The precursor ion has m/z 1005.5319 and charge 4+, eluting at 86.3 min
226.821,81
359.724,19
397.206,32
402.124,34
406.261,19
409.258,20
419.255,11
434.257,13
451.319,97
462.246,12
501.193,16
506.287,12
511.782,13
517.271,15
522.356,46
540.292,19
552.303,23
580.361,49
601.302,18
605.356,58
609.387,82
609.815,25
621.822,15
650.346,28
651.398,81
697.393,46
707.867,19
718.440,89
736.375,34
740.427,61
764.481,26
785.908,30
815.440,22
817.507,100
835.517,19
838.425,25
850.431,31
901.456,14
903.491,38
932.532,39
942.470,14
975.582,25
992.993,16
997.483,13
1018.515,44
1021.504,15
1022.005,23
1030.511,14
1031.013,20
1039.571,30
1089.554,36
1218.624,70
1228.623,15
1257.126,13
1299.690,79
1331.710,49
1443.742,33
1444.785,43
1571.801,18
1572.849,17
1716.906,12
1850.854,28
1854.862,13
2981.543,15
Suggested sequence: [+304.2071]-TPGHPEVGYTAGVETTTGPLGQGIANAVGM[+15.9949]AIAEK[+304.2071]
Confidence: 99%
Modified residues: a TMTpro tag on the N-terminus, oxidation on M30 and a TMTpro tag on K35
Chemical formula: C163[13C]14H286N42[15N]4O57S
Calculated monoisotopic mass: 4018.0967 Da
Mass error: +0.5 ppm
Matched intensity: 38%
Backbone bonds with an ion: 17 of 34
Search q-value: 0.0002
Observed mass: 4018.098 Da
Residues whose order the peaks leave open: P2-H4, P5-E6, T10-A11, T15-G18, P19-V28, G29-M30
Assigned peaks: 451.319 y(1); 580.361 y(2); 651.398 y(3); 764.481 y(4); 835.517 y(5); 1039.571 y(7); 406.261 b(1); 697.393 b(4); 462.246 b(6)++; 511.782 b(7)++; 540.292 b(8)++; 621.822 b(9)++; 707.867 b(11)++; 736.375 b(12)++; 785.908 b(13)++; 850.431 b(14)++; 1030.511 b(18)++; 817.507 y(5)-H2O; 409.258 y(5)-H2O++; 975.582 y(7)-CH4SO; 942.470 b(16)-H2O++; 992.993 b(17)-H2O++; 1021.504 b(18)-H2O++; 1022.005 b(18)-H2O++ isotope; 1031.013 b(18)++ isotope

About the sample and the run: Enzyme used for proteolysis: trypsin. For these measurements the instrument was Orbitrap Fusion Lumos.